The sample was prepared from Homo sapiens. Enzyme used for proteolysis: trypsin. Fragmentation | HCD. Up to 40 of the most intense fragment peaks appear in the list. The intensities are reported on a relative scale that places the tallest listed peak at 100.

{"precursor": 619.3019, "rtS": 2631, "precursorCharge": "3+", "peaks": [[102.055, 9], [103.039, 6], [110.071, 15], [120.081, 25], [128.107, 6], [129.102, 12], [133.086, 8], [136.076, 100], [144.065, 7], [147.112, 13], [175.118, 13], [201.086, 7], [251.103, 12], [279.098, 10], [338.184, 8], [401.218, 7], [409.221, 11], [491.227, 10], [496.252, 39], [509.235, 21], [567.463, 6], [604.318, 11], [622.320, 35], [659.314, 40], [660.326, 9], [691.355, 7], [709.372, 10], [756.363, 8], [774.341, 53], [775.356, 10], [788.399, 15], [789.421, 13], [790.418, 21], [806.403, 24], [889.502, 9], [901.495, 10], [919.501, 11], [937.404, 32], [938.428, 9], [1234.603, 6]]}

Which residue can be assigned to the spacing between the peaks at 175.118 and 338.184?
Between the peaks lies a gap of 163.066, matching tyrosine (Y), for which the residue mass is 163.063.

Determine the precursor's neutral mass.
1854.884 Da [(m/z − 1.00728) × 3].

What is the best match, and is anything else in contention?
[Acetyl]-ELSHLPSLYDYSAYR
Probability correct: 99%
Not ruled out: none found

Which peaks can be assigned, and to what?
- 102.055: imm E
- 110.071: imm H
- 136.076: imm Y
- 144.065: a1
- 175.118: y1
- 251.103: internal YS
- 279.098: internal YD
- 338.184: y2
- 409.221: y3
- 491.227: b4-H2O
- 496.252: y4
- 509.235: b4
- 622.320: b5
- 659.314: y5
- 774.341: y6
- 788.399: b7-H2O
- 806.403: b7
- 937.404: y7